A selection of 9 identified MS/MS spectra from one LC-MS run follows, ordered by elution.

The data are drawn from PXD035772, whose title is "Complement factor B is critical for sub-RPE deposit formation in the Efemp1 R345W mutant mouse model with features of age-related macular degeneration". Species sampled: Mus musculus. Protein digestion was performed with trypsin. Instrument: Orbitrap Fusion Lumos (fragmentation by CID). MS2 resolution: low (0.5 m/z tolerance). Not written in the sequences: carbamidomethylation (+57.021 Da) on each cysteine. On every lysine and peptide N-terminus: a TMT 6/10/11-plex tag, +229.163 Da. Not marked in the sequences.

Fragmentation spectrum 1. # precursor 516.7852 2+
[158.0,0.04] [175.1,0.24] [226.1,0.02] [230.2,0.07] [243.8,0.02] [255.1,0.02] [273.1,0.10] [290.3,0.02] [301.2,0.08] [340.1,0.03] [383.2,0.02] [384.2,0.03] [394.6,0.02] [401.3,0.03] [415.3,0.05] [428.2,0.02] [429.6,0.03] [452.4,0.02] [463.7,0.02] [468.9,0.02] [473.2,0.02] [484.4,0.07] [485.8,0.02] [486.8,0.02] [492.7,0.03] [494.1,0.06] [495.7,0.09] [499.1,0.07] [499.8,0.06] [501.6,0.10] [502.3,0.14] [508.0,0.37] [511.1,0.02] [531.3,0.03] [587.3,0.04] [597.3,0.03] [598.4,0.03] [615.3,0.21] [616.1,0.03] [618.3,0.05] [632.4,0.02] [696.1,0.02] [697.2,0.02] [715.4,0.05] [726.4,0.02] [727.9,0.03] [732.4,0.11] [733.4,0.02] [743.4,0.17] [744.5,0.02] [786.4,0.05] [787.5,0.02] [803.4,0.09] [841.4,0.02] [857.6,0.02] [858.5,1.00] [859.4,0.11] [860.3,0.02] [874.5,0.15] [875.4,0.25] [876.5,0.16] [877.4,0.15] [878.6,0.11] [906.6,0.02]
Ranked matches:
  ANSLQDR | 99%
Modified residues: only the fixed ones; Error: -0.4 ppm; Explained intensity: 57%
Ions assigned:
* 175.1 = y_1
* 531.3 = y_4
* 618.3 = y_5
* 732.4 = y_6
* 301.2 = b_1
* 415.3 = b_2
* 502.3 = b_3
* 615.3 = b_4
* 743.4 = b_5
* 858.5 = b_6
* 484.4 = b_3-18
* 597.3 = b_4-18
* 726.4 = b_5-17
* 587.3 = a_4
* 273.1 = a_1 or y_2-17
* 508.0 = precursor-18^2+
* 733.4 = y_6 isotope
* 744.5 = b_5 isotope
* 859.4 = b_6 isotope

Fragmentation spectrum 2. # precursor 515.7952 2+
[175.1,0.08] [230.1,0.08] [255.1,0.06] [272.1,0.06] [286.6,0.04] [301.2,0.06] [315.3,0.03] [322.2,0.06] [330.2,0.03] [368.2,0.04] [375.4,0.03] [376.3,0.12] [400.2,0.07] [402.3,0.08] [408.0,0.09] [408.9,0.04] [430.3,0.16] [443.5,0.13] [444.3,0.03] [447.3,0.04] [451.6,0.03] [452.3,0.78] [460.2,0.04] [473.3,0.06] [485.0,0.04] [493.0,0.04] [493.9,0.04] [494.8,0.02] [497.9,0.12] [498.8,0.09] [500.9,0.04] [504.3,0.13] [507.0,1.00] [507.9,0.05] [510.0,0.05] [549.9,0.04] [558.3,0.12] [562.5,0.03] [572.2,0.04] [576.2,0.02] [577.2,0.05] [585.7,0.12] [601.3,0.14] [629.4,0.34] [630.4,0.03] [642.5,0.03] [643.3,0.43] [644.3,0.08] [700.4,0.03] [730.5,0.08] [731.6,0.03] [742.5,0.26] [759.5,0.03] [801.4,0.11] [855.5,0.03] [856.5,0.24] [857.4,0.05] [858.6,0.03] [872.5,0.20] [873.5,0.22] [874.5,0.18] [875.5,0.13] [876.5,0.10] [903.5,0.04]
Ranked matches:
  AEQALNR | 99%
Modified residues: only the fixed ones; Error: -1.1 ppm; Explained intensity: 37%; Organism: Mus musculus
Ions assigned:
* 175.1 = y_1
* 473.3 = y_4
* 601.3 = y_5
* 730.5 = y_6
* 301.2 = b_1
* 430.3 = b_2
* 558.3 = b_3
* 629.4 = b_4
* 742.5 = b_5
* 856.5 = b_6
* 507.0 = precursor-18^2+
* 630.4 = b_4 isotope
* 731.6 = y_6 isotope
* 857.4 = b_6 isotope

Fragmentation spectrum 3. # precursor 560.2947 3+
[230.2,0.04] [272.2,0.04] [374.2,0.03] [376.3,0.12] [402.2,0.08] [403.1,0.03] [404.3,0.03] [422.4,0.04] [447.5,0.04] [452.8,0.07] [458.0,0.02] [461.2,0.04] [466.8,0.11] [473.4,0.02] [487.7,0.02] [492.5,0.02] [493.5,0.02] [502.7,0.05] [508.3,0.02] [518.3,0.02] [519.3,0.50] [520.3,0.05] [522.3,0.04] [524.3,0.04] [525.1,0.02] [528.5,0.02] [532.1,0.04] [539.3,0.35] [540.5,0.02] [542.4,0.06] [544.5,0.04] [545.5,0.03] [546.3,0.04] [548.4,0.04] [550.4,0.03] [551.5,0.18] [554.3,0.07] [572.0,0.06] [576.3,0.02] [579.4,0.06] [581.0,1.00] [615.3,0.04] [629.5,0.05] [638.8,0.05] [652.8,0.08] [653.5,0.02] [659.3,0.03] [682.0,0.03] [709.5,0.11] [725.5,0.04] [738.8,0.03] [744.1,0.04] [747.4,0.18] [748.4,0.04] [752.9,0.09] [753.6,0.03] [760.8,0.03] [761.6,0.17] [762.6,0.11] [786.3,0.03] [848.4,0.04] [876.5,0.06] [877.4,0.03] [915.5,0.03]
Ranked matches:
  SSDGAREPQFISR | 99%
Modified residues: only the fixed ones; Error: -0.9 ppm; Explained intensity: 51%; Organism: Mus musculus
Ions assigned:
* 522.3 = y_4
* 747.4 = y_6
* 876.5 = y_7
* 581.0 = y_10^2+
* 519.3 = b_3
* 576.3 = b_4
* 402.2 = b_6^2+
* 466.8 = b_7^2+
* 652.8 = b_10^2+
* 709.5 = b_11^2+
* 752.9 = b_12^2+
* 376.3 = a_2
* 520.3 = b_3 isotope
* 748.4 = y_6 isotope
* 877.4 = y_7 isotope

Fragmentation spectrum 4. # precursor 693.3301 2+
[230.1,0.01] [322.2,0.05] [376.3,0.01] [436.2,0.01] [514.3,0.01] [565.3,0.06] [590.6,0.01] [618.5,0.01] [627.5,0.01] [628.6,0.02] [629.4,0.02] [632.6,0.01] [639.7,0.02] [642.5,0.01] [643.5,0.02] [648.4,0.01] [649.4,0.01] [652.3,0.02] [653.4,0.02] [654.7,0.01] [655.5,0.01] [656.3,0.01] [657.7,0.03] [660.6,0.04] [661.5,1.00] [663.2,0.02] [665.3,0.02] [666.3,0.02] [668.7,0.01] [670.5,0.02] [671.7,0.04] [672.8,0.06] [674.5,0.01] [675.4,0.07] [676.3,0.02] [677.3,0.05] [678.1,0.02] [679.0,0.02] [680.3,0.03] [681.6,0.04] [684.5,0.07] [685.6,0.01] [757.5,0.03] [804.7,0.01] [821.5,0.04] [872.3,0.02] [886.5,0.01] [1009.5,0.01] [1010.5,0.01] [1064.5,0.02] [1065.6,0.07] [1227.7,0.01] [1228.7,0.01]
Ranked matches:
  M(+15.99)SIEDENFR | 90%
Modified residues: oxidation on M1; Error: -2.8 ppm; Explained intensity: 11%; Organism: Mus musculus
Ions assigned:
* 322.2 = y_2
* 565.3 = y_4
* 680.3 = y_5
* 821.5 = b_5
* 684.5 = precursor-18^2+

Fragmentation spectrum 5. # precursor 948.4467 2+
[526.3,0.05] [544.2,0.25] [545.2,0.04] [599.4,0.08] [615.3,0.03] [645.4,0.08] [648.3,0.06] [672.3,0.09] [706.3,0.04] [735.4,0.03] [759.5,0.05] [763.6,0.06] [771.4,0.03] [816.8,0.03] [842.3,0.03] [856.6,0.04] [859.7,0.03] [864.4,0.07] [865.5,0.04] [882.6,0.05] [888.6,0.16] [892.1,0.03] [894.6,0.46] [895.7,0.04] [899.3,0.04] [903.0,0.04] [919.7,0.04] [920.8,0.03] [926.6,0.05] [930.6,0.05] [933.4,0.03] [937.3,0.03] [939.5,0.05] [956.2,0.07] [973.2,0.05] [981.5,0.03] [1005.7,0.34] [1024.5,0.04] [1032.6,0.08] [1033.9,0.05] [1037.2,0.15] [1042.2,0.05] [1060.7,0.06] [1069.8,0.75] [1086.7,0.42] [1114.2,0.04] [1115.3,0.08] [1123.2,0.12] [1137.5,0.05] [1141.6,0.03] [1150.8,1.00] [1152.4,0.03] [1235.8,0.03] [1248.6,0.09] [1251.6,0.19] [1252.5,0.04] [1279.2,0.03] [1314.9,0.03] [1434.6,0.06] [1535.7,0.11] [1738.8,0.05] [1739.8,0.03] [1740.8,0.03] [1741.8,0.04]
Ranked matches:
  MTGESECLNPSAQSR | 90%
Modified residues: only the fixed ones; Error: +3.8 ppm; Explained intensity: 15%; Organism: Mus musculus
Ions assigned:
* 645.4 = y_6
* 1032.6 = y_9
* 1248.6 = y_11
* 1434.6 = y_13
* 1535.7 = y_14
* 648.3 = b_4
* 735.4 = b_5
* 864.4 = b_6
* 1024.5 = b_7
* 1137.5 = b_8
* 1251.6 = b_9
* 939.5 = precursor-18^2+
* 865.5 = b_6 isotope
* 1252.5 = b_9 isotope

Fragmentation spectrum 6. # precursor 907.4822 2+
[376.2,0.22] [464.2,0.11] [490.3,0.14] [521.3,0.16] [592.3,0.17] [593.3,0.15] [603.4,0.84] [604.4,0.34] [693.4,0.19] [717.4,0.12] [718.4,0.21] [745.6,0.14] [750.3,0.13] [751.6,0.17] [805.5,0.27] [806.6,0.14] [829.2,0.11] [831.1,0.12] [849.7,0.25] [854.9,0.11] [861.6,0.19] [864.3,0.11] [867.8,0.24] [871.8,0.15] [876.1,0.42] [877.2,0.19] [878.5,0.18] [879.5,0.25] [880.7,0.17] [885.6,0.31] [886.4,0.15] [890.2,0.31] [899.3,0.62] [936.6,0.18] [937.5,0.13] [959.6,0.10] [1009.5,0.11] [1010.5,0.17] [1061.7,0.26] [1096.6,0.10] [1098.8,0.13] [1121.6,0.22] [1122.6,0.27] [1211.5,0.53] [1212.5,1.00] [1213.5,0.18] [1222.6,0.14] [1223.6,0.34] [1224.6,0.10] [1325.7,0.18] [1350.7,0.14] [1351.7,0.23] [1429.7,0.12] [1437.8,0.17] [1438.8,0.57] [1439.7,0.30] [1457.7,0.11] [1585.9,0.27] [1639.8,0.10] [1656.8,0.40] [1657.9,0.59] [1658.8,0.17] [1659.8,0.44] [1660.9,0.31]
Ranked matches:
  FSGATGQMSDLNK | 99%
Modified residues: only the fixed ones; Error: +2.9 ppm; Explained intensity: 37%; Organism: Mus musculus
Ions assigned:
* 376.2 = y_1
* 490.3 = y_2
* 603.4 = y_3
* 718.4 = y_4
* 805.5 = y_5
* 936.6 = y_6
* 1121.6 = y_8
* 1222.6 = y_9
* 1350.7 = y_11
* 1437.8 = y_12
* 464.2 = b_2
* 521.3 = b_3
* 592.3 = b_4
* 693.4 = b_5
* 750.3 = b_6
* 878.5 = b_7
* 1009.5 = b_8
* 1096.6 = b_9
* 1211.5 = b_10
* 1438.8 = b_12
* 604.4 = y_3 isotope
* 806.6 = y_5 isotope
* 937.5 = y_6 isotope
* 1439.7 = b_12 isotope

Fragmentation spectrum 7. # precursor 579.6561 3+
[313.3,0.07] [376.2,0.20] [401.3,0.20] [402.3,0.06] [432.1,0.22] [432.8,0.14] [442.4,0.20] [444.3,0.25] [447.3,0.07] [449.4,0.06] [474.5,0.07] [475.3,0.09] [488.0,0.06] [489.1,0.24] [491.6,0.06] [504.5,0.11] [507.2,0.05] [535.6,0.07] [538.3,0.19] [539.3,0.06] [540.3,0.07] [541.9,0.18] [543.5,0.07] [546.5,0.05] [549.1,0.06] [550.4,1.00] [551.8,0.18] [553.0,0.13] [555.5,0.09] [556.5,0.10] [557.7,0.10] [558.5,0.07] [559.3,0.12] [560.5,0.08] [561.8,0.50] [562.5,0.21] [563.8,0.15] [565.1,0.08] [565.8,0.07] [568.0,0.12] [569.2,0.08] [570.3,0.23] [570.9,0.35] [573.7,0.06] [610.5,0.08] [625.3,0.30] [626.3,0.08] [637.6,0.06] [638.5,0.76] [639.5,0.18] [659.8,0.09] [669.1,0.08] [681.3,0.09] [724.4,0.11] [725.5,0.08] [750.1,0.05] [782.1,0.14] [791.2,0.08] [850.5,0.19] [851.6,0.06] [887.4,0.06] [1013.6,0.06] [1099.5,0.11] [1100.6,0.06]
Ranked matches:
  VLPVPDYVSHPER | 99%
Modified residues: only the fixed ones; Error: +0.3 ppm; Explained intensity: 46%; Organism: Mus musculus
Ions assigned:
* 401.3 = y_3
* 538.3 = y_4
* 625.3 = y_5
* 313.3 = y_5^2+
* 724.4 = y_6
* 887.4 = y_7
* 444.3 = y_7^2+
* 1099.5 = y_9
* 550.4 = y_9^2+
* 432.8 = y_11^3+
* 442.4 = b_2
* 638.5 = b_4
* 850.5 = b_6
* 1013.6 = b_7
* 669.1 = b_10^2+
* 782.1 = b_12^2+
* 402.3 = y_3 isotope
* 626.3 = y_5 isotope
* 639.5 = b_4 isotope
* 851.6 = b_6 isotope
* 1100.6 = y_9 isotope

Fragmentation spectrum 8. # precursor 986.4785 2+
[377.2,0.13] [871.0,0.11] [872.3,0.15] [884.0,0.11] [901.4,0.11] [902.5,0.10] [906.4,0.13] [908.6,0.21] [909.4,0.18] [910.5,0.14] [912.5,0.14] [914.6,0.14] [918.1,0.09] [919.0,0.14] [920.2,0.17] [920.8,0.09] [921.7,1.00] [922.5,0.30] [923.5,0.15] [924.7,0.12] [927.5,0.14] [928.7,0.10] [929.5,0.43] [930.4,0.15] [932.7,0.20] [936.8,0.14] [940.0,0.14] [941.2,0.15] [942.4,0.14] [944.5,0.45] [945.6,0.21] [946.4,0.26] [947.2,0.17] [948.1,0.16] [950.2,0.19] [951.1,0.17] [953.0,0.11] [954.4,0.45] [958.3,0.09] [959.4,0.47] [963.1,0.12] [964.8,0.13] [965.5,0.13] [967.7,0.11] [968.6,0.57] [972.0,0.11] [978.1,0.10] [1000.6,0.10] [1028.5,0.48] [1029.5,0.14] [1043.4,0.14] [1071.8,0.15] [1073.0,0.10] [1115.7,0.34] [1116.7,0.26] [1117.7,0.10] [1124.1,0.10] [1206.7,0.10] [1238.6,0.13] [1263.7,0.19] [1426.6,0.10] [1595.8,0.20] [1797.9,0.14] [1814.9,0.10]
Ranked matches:
  DNSYGYVPLLEDSDR | 99%
Modified residues: only the fixed ones; Error: +0.0 ppm; Explained intensity: 28%; Organism: Mus musculus
Ions assigned:
* 377.2 = y_3
* 944.5 = y_8
* 1206.7 = y_10
* 1263.7 = y_11
* 1426.6 = y_12
* 929.5 = b_6
* 1028.5 = b_7
* 1238.6 = b_9
* 1595.8 = b_12
* 1797.9 = b_14
* 927.5 = y_8-17
* 912.5 = b_6-17
* 901.4 = a_6
* 1000.6 = a_7
* 930.4 = b_6 isotope
* 945.6 = y_8 isotope
* 1029.5 = b_7 isotope

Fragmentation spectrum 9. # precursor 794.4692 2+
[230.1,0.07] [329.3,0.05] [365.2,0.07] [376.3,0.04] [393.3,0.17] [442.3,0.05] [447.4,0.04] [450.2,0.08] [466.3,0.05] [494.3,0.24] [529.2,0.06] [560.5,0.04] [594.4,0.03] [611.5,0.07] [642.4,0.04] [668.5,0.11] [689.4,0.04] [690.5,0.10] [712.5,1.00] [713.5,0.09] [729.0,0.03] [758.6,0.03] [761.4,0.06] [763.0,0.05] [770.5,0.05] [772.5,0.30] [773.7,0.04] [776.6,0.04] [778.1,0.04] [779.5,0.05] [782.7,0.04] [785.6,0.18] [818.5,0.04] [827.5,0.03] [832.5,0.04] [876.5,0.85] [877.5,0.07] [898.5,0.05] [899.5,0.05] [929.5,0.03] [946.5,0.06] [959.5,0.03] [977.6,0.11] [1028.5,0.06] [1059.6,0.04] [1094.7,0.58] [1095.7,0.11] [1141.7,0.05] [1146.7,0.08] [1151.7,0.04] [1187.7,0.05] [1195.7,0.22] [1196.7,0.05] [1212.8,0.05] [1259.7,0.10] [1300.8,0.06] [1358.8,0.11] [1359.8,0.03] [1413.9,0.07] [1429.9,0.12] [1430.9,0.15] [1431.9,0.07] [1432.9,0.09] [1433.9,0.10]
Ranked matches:
  YTPVADTPILIR | 99%
Modified residues: only the fixed ones; Error: +0.2 ppm; Explained intensity: 63%; Organism: Mus musculus
Ions assigned:
* 611.5 = y_5
* 712.5 = y_6
* 827.5 = y_7
* 898.5 = y_8
* 1094.7 = y_10
* 1195.7 = y_11
* 393.3 = b_1
* 494.3 = b_2
* 690.5 = b_4
* 761.4 = b_5
* 876.5 = b_6
* 977.6 = b_7
* 1187.7 = b_9
* 1300.8 = b_10
* 1413.9 = b_11
* 594.4 = y_5-17
* 959.5 = b_7-18
* 365.2 = a_1
* 466.3 = a_2
* 785.6 = precursor-18^2+
* 713.5 = y_6 isotope
* 877.5 = b_6 isotope
* 1095.7 = y_10 isotope
* 1196.7 = y_11 isotope